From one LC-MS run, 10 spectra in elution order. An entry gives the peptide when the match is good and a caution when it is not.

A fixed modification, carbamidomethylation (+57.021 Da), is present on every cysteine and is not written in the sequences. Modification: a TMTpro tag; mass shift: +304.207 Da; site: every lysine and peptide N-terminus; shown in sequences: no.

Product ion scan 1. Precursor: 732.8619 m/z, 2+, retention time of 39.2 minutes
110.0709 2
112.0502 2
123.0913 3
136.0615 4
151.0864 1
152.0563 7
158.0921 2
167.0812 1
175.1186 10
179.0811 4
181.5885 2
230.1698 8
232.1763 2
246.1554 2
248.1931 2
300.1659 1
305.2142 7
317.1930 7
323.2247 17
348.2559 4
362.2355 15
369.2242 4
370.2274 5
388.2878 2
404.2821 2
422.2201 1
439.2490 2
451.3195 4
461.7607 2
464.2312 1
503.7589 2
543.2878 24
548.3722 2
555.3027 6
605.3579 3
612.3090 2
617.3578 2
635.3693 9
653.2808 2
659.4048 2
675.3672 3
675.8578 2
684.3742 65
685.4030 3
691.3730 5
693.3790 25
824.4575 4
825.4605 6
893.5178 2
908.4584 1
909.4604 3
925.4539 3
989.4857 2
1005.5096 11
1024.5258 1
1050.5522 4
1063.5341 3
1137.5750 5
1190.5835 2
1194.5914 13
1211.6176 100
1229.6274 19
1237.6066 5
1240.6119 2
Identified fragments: 175.1186 is y1 +R | 246.1554 is y2 +A | 317.1930 is y3 +A | 543.2878 is y5 +PE | 362.2355 is b1 +G | 158.0921 is y1-17 | 300.1659 is y3-17 | 612.3090 is y6-98 | 908.4584 is y9-98 | 1005.5096 is y10-98 | 824.4575 is b6-98 | 1050.5522 is b8-98 | 305.2142 is cleaved tag
Top candidate: GPPQAS(+79.97)PEAAR
Reliability: confident, 99%
Other contenders: n/a
Mods: phosphorylation on S6 | Calculated mass: 1463.7094 Da | Error: -0.1 ppm | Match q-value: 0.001

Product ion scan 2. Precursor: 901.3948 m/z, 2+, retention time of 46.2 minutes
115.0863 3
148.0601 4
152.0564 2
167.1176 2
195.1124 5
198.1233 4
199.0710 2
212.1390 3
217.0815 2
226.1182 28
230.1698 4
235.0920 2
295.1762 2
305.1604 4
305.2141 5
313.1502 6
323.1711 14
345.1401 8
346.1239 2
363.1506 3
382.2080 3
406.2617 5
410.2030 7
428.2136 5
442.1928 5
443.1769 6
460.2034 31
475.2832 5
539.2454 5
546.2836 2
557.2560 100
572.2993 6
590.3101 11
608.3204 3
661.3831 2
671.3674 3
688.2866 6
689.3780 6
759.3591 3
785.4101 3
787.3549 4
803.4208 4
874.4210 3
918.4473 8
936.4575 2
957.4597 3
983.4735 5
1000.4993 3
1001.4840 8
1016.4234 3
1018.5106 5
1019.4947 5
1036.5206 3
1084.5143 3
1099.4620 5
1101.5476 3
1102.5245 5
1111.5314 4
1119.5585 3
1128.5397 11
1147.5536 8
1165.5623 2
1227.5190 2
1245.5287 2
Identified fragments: 148.0601 is y1 +E | 235.0920 is y2 +S | 363.1506 is y3 +Q | 460.2034 is y4 +P | 557.2560 is y5 +P | 406.2617 is b1 +T | 688.2866 is b3 +S(+79.97)D | 787.3549 is b4 +V | 1016.4234 is b6 +ND | 1245.5287 is b8 +TQ | 217.0815 is y2-18 | 345.1401 is y3-18 | 346.1239 is y3-17 | 442.1928 is y4-18 | 443.1769 is y4-17 | 539.2454 is y5-18 | 475.2832 is b2-98 | 590.3101 is b3-98 | 689.3780 is b4-98 | 803.4208 is b5-98 | 918.4473 is b6-98 | 1019.4947 is b7-98 | 1099.4620 is b7-18 | 1147.5536 is b8-98 | 1227.5190 is b8-18 | 759.3591 is a4 | 167.1176 is int PP-28 | 195.1124 is int PP | 198.1233 is int QP-28 | 226.1182 is int QP | 313.1502 is int PQS | 323.1711 is int QPP | 410.2030 is int PPQS | 305.2141 is cleaved tag
Top candidate: TS(+79.97)DVNDTQPPQSE
Reliability: confident, 98%
Other contenders: n/a
Mods: phosphorylation on S2 | Calculated mass: 1800.7740 Da | Error: +0.6 ppm

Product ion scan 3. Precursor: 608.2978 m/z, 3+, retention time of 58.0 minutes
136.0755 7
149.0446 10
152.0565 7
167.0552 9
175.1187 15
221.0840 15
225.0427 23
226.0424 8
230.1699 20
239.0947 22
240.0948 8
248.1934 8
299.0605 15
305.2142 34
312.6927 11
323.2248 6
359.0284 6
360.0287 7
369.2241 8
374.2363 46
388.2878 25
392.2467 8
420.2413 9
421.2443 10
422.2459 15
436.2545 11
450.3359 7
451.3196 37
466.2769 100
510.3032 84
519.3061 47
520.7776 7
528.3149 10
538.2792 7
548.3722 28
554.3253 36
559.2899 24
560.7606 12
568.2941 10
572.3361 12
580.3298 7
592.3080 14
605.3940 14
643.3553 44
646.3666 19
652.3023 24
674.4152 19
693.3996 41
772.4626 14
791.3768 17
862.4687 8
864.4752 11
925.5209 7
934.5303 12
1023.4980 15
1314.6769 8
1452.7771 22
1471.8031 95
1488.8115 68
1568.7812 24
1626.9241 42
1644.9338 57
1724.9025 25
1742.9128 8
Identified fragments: 451.3196 is y1 +K | 548.3722 is y2 +P | 605.3940 is y3 +G | 312.6927 is b2^2+ +YR | 791.3768 is b3 +S(+79.97) | 674.4152 is y4-98 | 934.5303 is y6-98 | 693.3996 is b3-98 | 560.7606 is b6-98^2+ | 136.0755 is imm Y | 305.2142 is cleaved tag
Top candidate: YRS(+79.97)PYS(+79.97)GPK
Reliability: fairly confident, 90%
Other contenders: n/a
Mods: phosphorylation on S3 and phosphorylation on S6 | Calculated mass: 1821.8713 Da | Error: +0.1 ppm

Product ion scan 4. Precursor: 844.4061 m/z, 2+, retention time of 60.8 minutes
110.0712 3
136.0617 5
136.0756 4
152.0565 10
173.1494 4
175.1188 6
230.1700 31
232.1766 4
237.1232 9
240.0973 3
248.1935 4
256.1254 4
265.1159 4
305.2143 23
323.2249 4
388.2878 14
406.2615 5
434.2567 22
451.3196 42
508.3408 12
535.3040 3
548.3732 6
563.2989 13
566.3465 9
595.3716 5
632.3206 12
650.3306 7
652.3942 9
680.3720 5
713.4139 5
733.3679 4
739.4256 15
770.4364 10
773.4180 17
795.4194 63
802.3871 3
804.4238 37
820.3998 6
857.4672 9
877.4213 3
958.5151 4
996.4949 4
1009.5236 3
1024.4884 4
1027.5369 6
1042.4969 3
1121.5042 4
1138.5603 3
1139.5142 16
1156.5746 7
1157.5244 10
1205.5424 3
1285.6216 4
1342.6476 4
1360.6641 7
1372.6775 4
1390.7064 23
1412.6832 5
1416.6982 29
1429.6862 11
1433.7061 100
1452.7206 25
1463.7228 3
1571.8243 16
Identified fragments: 451.3196 is y1 +K | 566.3465 is y2 +D | 713.4139 is y3 +F | 770.4364 is y4 +G | 857.4672 is y5 +S | 958.5151 is y6 +T | 434.2567 is b1 +E | 563.2989 is b2 +E | 1027.5369 is y7-98 | 1156.5746 is y8-98 | 632.3206 is b3-98 | 733.3679 is b4-98 | 820.3998 is b5-98 | 877.4213 is b6-98 | 1024.4884 is b7-98 | 1139.5142 is b8-98 | 406.2615 is a1 | 535.3040 is a2 | 795.4194 is parent-98^2+ | 305.2143 is cleaved tag
Top candidate: EES(+79.97)TSGFDK
Reliability: leaning, 70%
Other contenders: EEST(+79.97)SGFDK, doubtful, 30%
Localization is not certain.

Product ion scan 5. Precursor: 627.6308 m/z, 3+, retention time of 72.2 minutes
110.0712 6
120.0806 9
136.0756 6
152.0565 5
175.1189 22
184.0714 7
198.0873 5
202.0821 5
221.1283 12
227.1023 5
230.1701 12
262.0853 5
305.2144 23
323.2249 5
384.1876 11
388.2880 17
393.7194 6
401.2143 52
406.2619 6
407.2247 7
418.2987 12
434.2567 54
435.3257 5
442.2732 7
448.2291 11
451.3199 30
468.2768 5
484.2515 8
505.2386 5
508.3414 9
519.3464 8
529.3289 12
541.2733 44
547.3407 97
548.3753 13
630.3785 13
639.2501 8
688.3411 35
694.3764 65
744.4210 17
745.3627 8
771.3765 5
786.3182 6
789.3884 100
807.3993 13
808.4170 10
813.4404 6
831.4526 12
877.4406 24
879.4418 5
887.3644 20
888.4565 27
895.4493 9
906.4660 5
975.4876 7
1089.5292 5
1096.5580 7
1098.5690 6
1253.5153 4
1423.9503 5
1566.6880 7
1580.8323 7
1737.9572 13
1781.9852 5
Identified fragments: 175.1189 is y1 +R | 401.2143 is y3 +PE | 639.2501 is y5 +GT(+79.97) | 786.3182 is y6 +F | 887.3644 is y7 +T | 434.2567 is b1 +E | 547.3407 is b2 +I | 694.3764 is b3 +M(+15.99) | 808.4170 is b4 +N | 895.4493 is b5 +S | 384.1876 is y3-17 | 484.2515 is y4-98 | 541.2733 is y5-98 | 688.3411 is y6-98 | 789.3884 is y7-98 | 888.4565 is y8-98 | 975.4876 is y9-98 | 1089.5292 is y10-98 | 529.3289 is b2-18 | 630.3785 is b3-64 | 744.4210 is b4-64 | 831.4526 is b5-64 | 877.4406 is b5-18 | 406.2619 is a1 | 519.3464 is a2 | 184.0714 is int NS-18 | 202.0821 is int NS | 227.1023 is int PE | 262.0853 is int M(+15.99)N | 120.0806 is imm F | 305.2144 is cleaved tag
Top candidate: EIM(+15.99)NSVTFGT(+79.97)PER
Reliability: confident, 99%
Other contenders: n/a
Mods: oxidation on M3 and phosphorylation on T10 | Calculated mass: 1879.8712 Da | Error: -0.3 ppm | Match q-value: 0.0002

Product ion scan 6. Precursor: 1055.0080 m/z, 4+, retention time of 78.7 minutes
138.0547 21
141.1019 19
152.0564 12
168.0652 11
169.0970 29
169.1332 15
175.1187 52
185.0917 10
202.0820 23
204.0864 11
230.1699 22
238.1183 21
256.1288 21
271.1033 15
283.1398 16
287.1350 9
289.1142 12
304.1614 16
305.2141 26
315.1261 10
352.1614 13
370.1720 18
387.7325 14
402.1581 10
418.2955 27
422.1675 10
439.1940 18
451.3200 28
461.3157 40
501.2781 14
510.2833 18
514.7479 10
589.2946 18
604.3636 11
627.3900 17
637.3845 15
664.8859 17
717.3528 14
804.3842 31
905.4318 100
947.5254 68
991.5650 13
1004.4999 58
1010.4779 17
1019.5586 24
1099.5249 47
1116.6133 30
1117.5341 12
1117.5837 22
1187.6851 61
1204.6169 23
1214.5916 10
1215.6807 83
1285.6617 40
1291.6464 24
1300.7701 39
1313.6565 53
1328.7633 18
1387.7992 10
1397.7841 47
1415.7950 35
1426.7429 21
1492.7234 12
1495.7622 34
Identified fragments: 175.1187 is y1 +R | 304.1614 is y2 +E | 589.2946 is y5 +DAV | 717.3528 is y6 +Q | 804.3842 is y7 +S | 905.4318 is y8 +T | 1004.4999 is y9 +V | 1117.5837 is y10 +L | 1204.6169 is y11 +S | 1291.6464 is y12 +S | 1492.7234 is y14 +SN | 461.3157 is b1 +R | 1117.5341 is b7 | 1214.5916 is b8 +P | 1313.6565 is b9 +V | 1426.7429 is b10 +I | 287.1350 is y2-17 | 627.3900 is b3-98 | 387.7325 is b4-98^2+ | 514.7479 is b6-18^2+ | 1019.5586 is b7-98 | 1099.5249 is b7-18 | 510.2833 is b7-98^2+ | 1116.6133 is b8-98 | 1215.6807 is b9-98 | 1328.7633 is b10-98 | 664.8859 is b10-98^2+ | 1415.7950 is b11-98 | 1495.7622 is b11-18 | 1285.6617 is a9 | 141.1019 is int AP-28 | 169.0970 is int AP | 185.0917 is int SP | 202.0820 is int SN | 238.1183 is int SAP-18 | 256.1288 is int SAP | 271.1033 is int SNS-18 | 283.1398 is int PAN | 289.1142 is int SNS | 370.1720 is int PASN | 305.2141 is cleaved tag
Top candidate: RPS(+79.97)FSSAPVISPASNSAPANSNSNSNSSLVTSQDAVER
Reliability: leaning, 80%
Other contenders: RPSFS(+79.97)SAPVISPASNSAPANSNSNSNSSLVTSQDAVER, doubtful, 15%
Localization is not certain.

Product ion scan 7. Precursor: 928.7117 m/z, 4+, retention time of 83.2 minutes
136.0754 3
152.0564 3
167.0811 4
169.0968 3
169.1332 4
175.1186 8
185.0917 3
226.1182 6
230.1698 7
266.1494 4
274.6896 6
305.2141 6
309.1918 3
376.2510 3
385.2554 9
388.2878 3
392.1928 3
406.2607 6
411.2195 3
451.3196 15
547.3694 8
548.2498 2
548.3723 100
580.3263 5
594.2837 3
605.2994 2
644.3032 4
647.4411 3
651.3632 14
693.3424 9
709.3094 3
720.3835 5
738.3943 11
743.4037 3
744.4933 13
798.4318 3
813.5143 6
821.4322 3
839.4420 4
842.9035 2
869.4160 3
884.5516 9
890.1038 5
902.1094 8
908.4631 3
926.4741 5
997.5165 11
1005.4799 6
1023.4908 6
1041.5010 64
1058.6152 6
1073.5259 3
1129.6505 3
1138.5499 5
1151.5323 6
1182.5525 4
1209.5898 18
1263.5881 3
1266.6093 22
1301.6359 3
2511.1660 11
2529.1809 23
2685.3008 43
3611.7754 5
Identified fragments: 451.3196 is y1 +K | 548.3723 is y2 +P | 274.6896 is y2^2+ | 647.4411 is y3 +V | 744.4933 is y4 +P | 406.2607 is b1 +T | 580.3263 is b3 +SS | 651.3632 is b4 +A | 738.3943 is b5 +S | 839.4420 is b6 +T | 926.4741 is b7 +S | 1041.5010 is b8 +D | 1138.5499 is b9 +P | 1209.5898 is b10 +A | 1266.6093 is b11 +G | 813.5143 is y5-98 | 884.5516 is y6-98 | 1058.6152 is y8-98 | 1129.6505 is y9-98 | 720.3835 is b5-18 | 821.4322 is b6-18 | 908.4631 is b7-18 | 1023.4908 is b8-18 | 167.0811 is int PS-18 | 169.0968 is int PA | 185.0917 is int PS | 226.1182 is int PAG | 136.0754 is imm Y | 305.2141 is cleaved tag
Top candidate: TSSASTSDPAGPSYAAATLQASSAASSAS(+79.97)PVPK
Reliability: confident, 98%
Other contenders: n/a
Mods: phosphorylation on S29 | Calculated mass: 3710.8173 Da | Error: +0.1 ppm

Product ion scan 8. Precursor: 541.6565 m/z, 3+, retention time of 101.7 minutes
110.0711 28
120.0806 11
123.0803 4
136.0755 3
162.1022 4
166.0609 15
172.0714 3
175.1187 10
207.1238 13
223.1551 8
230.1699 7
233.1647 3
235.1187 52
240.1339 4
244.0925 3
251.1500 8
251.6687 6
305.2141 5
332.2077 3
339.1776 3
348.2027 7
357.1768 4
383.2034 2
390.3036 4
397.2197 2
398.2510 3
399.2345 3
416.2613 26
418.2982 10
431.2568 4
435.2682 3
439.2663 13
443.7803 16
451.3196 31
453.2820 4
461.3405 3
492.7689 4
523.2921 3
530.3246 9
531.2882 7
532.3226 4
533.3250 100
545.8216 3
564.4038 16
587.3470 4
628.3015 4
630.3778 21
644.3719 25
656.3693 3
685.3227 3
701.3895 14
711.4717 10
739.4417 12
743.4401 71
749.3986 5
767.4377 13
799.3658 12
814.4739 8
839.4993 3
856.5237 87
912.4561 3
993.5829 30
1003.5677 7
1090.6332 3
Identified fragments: 175.1187 is y1 +R | 416.2613 is y3 +QL | 531.2882 is y4 +D | 644.3719 is y5 +L | 743.4401 is y6 +V | 856.5237 is y7 +L | 993.5829 is y8 +H | 1090.6332 is y9 +P | 545.8216 is y9^2+ | 418.2982 is b1 +L | 533.3250 is b2 +D | 630.3778 is b3 +P | 767.4377 is b4 +H | 398.2510 is y3-18 | 399.2345 is y3-17 | 839.4993 is y7-17 | 390.3036 is a1 | 739.4417 is a4 | 207.1238 is int PH-28 | 223.1551 is int HL-28 | 235.1187 is int PH | 244.0925 is int DQ | 251.1500 is int HL | 348.2027 is int PHL | 357.1768 is int LDQ | 110.0711 is imm H | 305.2141 is cleaved tag
Top candidate: LDPHLVLDQLR
Reliability: confident, 99%
Other contenders: n/a
Mods: only the fixed ones | Calculated mass: 1621.9476 Da | Error: +0.0 ppm | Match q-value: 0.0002

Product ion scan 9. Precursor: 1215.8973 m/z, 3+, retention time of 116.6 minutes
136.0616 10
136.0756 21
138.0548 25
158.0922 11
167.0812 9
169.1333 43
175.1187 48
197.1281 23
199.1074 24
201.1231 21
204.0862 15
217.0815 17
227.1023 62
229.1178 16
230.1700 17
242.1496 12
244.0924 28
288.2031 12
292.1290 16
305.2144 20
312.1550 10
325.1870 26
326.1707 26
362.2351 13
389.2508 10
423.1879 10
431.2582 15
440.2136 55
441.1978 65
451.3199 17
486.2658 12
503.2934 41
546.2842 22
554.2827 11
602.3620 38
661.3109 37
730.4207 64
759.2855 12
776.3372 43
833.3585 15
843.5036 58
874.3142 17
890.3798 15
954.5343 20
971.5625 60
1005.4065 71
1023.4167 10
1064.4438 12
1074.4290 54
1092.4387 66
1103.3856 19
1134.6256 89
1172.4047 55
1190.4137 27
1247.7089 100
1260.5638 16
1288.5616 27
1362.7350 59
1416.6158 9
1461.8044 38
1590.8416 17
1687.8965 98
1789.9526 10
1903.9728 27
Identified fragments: 175.1187 is y1 +R | 288.2031 is y2 +L | 389.2508 is y3 +T | 503.2934 is y4 +N | 602.3620 is y5 +V | 730.4207 is y6 +Q | 843.5036 is y7 +L | 971.5625 is y8 +Q | 1134.6256 is y9 +Y | 1247.7089 is y10 +L | 1362.7350 is y11 +D | 1461.8044 is y12 +V | 1590.8416 is y13 +E | 1687.8965 is y14 +P | 1903.9728 is y16 +DT | 362.2351 is b1 +G | 759.2855 is b4 +S(+79.97)DD | 874.3142 is b5 +D | 1103.3856 is b8 +GGD | 1190.4137 is b9 +S | 158.0922 is y1-17 | 486.2658 is y4-17 | 954.5343 is y8-17 | 431.2582 is b2-98 | 546.2842 is b3-98 | 661.3109 is b4-98 | 776.3372 is b5-98 | 833.3585 is b6-98 | 890.3798 is b7-98 | 1005.4065 is b8-98 | 1092.4387 is b9-98 | 1172.4047 is b9-18 | 1288.5616 is b11-98 | 1416.6158 is b12-98 | 169.1333 is int PV-28 | 197.1281 is int PV | 199.1074 is int TP | 201.1231 is int DI-28 | 217.0815 is int DT | 227.1023 is int PE | 229.1178 is int DI | 242.1496 is int QL | 244.0924 is int QD | 292.1290 is int YQ | 325.1870 is int PVQ | 326.1707 is int PEV | 440.2136 is int PVQD | 441.1978 is int PEVD | 554.2827 is int PEVDL | 136.0756 is imm Y | 305.2144 is cleaved tag
Top candidate: GS(+79.97)DDDGGDSPVQDIDTPEVDLYQLQVNTLR
Reliability: confident, 99%
Other contenders: n/a
Mods: phosphorylation on S2 | Calculated mass: 3644.6692 Da | Error: +0.2 ppm | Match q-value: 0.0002

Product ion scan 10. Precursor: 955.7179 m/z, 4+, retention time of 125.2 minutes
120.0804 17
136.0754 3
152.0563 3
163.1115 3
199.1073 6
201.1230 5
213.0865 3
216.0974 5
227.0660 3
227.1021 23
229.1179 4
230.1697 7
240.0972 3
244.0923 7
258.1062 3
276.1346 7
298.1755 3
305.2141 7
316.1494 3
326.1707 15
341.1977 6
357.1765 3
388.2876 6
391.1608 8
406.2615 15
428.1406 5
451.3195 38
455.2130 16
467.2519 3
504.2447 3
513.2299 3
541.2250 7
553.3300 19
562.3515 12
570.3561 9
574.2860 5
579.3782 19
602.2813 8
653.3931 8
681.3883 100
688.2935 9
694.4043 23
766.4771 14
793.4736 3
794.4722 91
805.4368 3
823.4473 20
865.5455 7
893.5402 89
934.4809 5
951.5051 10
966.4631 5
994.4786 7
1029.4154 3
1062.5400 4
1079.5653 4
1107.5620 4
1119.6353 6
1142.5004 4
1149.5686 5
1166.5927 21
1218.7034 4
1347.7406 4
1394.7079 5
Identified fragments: 451.3195 is y1 +K | 579.3782 is y2 +Q | 694.4043 is y3 +D | 823.4473 is y4 +E | 951.5051 is y5 +Q | 1079.5653 is y6 +Q | 1166.5927 is y7 +S | 1394.7079 is y9 +DI | 406.2615 is b1 +T | 553.3300 is b2 +F | 681.3883 is b3 +Q | 794.4722 is b4 +I | 893.5402 is b5 +V | 1119.6353 is b7 +PE | 1218.7034 is b8 +V | 1347.7406 is b9 +E | 562.3515 is y2-17 | 805.4368 is y4-18 | 934.4809 is y5-17 | 467.2519 is y5-18^2+ | 1062.5400 is y6-17 | 1149.5686 is y7-17 | 653.3931 is a3 | 766.4771 is a4 | 865.5455 is a5 | 199.1073 is int PE-28 | 201.1230 is int IS | 216.0974 is int SQ | 227.1021 is int PE | 229.1179 is int EV | 240.0972 is int QE-18 | 244.0923 is int QD | 258.1062 is int QE | 276.1346 is int FQ | 316.1494 is int SDL | 326.1707 is int VPE | 357.1765 is int QDI | 391.1608 is int FQD | 455.2130 is int PEVE | 504.2447 is int DLFQ | 602.2813 is int PEVEF | 120.0804 is imm F | 305.2141 is cleaved tag
Top candidate: TFQIVPEVEFS(+79.97)SSSDLFQDISQQEDQK
Reliability: doubtful, 30%
Other contenders: TFQIVPEVEFSSSS(+79.97)DLFQDISQQEDQK, doubtful, 25%; TFQIVPEVEFSS(+79.97)SSDLFQDISQQEDQK, doubtful, 25%; TFQIVPEVEFSSS(+79.97)SDLFQDISQQEDQK, doubtful, 25%
Localization is not certain.

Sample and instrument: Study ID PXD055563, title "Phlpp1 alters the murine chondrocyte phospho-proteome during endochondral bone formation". organism=Mus musculus. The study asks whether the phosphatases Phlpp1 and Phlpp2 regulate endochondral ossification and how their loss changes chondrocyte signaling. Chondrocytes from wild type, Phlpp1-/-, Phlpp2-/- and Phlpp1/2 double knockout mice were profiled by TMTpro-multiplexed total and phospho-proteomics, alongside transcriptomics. Recorded for this sample: material: chondrocytes; extract: phosphopeptide enriched (Fe-NTA); fraction: 09. Proteins were proteolysed with trypsin. Tandem mass spectra were obtained on Orbitrap Fusion Lumos.